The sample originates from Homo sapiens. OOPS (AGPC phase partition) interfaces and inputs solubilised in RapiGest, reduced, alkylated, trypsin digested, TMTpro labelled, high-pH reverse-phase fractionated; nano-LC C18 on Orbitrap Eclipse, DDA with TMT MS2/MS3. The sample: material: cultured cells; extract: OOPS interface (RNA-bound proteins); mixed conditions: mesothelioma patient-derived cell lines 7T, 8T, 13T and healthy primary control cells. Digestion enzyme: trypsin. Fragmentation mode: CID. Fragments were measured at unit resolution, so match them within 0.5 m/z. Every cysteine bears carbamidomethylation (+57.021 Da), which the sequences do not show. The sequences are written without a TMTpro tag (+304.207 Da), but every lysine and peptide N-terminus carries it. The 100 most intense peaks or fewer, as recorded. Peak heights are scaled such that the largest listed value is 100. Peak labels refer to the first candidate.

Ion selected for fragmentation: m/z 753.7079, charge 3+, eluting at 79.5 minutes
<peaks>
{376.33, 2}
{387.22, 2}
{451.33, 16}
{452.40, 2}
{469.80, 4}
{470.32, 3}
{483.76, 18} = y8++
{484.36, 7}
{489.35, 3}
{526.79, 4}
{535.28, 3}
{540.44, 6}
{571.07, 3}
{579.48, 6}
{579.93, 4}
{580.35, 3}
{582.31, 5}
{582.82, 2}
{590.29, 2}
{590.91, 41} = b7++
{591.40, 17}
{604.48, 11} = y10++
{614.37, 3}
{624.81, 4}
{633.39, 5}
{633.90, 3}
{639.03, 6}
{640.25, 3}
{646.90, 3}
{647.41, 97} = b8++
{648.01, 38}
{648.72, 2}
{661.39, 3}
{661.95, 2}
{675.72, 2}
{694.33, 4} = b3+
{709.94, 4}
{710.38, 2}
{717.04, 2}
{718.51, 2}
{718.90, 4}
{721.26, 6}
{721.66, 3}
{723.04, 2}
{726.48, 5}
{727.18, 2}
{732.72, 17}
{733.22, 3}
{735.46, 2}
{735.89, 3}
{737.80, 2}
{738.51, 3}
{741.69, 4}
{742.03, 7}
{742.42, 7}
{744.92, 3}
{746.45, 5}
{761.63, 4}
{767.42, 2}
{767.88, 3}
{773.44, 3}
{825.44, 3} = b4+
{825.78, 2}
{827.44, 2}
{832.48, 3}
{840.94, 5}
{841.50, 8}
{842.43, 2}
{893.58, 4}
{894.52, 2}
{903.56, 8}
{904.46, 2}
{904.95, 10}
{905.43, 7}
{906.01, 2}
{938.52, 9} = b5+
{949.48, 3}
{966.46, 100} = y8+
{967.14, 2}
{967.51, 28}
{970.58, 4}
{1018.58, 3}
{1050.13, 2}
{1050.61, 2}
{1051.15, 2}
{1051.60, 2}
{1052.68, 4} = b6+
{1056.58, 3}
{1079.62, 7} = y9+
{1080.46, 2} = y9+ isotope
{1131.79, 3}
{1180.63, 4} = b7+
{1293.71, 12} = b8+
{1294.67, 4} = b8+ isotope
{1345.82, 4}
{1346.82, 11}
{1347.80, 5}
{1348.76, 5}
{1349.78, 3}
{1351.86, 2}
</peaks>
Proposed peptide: FNQMLNQIPNDYQSSR
Chance of being right: 0.99
Modifications: only the fixed ones
Elemental formula: C91[13C]7H152N26[15N]2O31S
Explained intensity: 43%
Bond coverage: 6 of 15
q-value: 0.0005
From protein: Collagen alpha-1(XII) chain (COL12A1, Q99715)
Location: 2923-2938
Protein's organism: Homo sapiens
Neutral mass: 2258.102 Da
Order not shown by the fragments: F1-Q3, P9-R16